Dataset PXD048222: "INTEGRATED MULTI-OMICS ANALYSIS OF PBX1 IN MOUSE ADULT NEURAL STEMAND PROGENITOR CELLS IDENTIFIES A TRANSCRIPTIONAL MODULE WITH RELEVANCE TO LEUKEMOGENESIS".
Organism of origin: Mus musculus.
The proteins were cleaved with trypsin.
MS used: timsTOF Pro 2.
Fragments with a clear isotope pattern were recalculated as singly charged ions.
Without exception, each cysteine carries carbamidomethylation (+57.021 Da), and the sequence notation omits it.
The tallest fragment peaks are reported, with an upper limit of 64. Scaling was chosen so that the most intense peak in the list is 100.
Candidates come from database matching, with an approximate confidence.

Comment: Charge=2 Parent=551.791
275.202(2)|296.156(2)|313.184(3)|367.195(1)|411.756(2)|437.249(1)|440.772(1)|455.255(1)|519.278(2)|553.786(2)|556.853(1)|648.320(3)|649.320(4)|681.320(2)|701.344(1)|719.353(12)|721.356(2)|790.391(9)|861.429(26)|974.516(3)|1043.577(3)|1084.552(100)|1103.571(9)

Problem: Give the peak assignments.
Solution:
y4	519.278
y5	648.320
y6	719.353
y7	790.391
y8	861.429
y9	974.516
b3	313.184
b5	455.255
y6-H2O	701.344
b3-NH3	296.156
b4-NH3	367.195
b5-H2O	437.249
b7-H2O	681.320

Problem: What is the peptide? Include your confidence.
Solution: QLAAAEDEKK (very strong, 99%)

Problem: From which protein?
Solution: Protein bicaudal D homolog 1 (Bicd1, Q8BR07), residues 765 to 774 (shared; other genes: 1).

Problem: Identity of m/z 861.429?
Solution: Assignment for m/z 861.429: y8, i.e. the last 8 residues (AAAEDEKK), charge 1+.

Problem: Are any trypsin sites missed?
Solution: 1 found, after K9.